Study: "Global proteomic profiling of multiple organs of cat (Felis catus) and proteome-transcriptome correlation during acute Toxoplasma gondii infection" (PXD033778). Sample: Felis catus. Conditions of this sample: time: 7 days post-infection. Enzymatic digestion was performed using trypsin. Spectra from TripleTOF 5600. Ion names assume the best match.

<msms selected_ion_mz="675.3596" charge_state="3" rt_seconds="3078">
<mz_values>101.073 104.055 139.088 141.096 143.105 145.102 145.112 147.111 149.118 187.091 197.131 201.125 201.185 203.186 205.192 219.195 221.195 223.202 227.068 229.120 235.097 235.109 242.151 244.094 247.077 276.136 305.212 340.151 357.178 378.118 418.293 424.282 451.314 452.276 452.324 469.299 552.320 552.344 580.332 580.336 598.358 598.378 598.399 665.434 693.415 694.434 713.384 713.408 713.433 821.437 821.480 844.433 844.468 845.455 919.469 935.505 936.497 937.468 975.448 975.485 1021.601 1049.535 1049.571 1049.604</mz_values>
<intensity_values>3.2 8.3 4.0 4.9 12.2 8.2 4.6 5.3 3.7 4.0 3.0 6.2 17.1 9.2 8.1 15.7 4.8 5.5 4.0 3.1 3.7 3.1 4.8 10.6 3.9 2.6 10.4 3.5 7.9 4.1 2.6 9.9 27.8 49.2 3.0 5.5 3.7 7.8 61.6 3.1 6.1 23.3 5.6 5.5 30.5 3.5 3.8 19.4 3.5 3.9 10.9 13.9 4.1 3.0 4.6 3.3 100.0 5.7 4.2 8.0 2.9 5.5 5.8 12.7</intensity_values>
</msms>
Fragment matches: 104.055 = imm(M) | 305.212 = tag ion | 424.282 = a1 | 451.314 = y1 | 452.276 = b1 | 552.344 = a2 | 580.336 = b2 | 598.378 = y2 | 665.434 = a3 | 693.415 = b3 | 713.408 = y3 | 821.480 = b4 | 844.433 = y4 | 919.469 = b5-NH3 | 936.497 = b5 | 975.485 = y5 | 1049.604 = b6
What it could be:
1. [+304.2054]-FQLQDIMMDFK[+304.2054] (0.99)
Modified residues: an iTRAQ 8-plex tag on the N-terminus and an iTRAQ 8-plex tag on K11; Formula: C78[13C]14H146N20[15N]2O24S2; Error: -8.0 ppm; Protein match: Laminin subunit beta 3 (LAMB3, A0ABI7W7U6); Observed mass: 2023.057 Da; Order taken from the database: none